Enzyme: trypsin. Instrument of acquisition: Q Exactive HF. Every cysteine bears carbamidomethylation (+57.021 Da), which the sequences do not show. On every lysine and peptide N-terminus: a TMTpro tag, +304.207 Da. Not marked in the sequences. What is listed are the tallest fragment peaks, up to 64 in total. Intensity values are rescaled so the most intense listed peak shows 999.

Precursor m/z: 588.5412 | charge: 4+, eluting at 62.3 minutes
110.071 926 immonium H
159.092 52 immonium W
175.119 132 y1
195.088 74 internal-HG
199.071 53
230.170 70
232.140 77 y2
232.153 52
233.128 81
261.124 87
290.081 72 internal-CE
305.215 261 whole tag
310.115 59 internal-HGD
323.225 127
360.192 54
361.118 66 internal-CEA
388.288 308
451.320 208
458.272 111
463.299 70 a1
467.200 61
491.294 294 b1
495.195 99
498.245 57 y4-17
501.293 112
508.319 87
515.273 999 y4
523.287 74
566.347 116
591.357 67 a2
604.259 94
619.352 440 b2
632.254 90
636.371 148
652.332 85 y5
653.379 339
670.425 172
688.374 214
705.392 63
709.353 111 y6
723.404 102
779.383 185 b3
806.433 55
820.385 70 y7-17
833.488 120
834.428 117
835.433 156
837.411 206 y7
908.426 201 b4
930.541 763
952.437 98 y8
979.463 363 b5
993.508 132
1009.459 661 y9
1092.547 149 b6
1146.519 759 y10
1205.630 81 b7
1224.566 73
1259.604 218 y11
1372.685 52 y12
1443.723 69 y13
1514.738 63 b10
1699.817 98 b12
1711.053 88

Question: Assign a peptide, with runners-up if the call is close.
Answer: WQCEAILHGDQGHPWGR
ID confidence: almost certain
Other candidates: nothing close

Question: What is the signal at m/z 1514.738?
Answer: The signal at m/z 1514.738 corresponds to b10, namely the first 10 residues (WQCEAILHGD), charge 1+.